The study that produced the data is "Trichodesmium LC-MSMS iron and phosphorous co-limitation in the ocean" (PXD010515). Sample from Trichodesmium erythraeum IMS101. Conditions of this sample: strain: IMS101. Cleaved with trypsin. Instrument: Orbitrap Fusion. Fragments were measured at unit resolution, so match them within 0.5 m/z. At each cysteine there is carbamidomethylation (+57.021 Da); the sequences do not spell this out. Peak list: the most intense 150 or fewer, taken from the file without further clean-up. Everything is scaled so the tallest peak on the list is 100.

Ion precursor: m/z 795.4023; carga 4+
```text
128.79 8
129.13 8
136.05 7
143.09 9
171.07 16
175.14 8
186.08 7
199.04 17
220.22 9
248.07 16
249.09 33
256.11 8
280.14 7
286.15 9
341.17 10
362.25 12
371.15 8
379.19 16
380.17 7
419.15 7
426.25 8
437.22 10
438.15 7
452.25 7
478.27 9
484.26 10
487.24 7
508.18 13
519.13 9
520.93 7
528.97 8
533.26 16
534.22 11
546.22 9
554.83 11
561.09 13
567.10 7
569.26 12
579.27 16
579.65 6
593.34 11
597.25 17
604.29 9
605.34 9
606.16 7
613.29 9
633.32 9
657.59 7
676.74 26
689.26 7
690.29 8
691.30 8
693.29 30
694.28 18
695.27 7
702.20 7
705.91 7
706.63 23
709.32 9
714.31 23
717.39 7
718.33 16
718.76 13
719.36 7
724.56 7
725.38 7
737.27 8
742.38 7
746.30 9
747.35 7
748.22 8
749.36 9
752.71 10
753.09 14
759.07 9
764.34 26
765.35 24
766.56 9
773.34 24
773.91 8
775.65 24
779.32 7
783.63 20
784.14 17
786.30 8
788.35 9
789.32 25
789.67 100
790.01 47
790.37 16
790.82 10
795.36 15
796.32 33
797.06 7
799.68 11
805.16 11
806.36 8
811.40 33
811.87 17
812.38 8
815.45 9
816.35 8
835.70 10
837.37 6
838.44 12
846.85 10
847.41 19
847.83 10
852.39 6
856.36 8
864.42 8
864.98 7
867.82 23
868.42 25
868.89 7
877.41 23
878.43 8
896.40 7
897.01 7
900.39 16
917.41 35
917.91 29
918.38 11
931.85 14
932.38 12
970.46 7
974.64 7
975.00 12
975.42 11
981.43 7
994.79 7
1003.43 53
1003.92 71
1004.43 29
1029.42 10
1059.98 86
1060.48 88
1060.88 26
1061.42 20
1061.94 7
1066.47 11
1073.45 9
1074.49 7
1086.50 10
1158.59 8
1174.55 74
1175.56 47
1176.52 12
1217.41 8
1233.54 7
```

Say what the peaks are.
175.14 → y1 +R
379.19 → y3 +GF
508.18 → y4 +E
579.27 → y5 +A
693.29 → y6 +N
764.34 → y7 +A
877.41 → y8 +I
1174.55 → y11 +PTV
773.34 → y15++
846.85 → y16++ +M[+15.9949]
896.40 → y17++ +V
981.43 → y19++ +VA
199.04 → b2 +VV
256.11 → b3 +G
484.26 → b5 +ID
597.25 → b6 +L
856.36 → b9 +GTT
970.46 → b10 +N
1217.41 → b12 +SC
1003.43 → b20++
746.30 → y7-H2O
1060.48 → y10-NH3
171.07 → a2
694.28 → y6 isotope
878.43 → y8 isotope
1175.56 → y11 isotope

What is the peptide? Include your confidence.
- VVGIDLGTTNSCVAVM[+15.9949]EGGKPTVIANAEGFR, 0.99

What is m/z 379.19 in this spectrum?
The ion y3 gives the peak at m/z 379.19; it corresponds to the last 3 residues (GFR), charge 1+.

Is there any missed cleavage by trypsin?
Count: 0.

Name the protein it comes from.
Chaperone protein DnaK (dnaK, Q116E2), residues 4 to 34.

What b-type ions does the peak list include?
b2, b3, b5, b6, b9, b10, b12 and b20.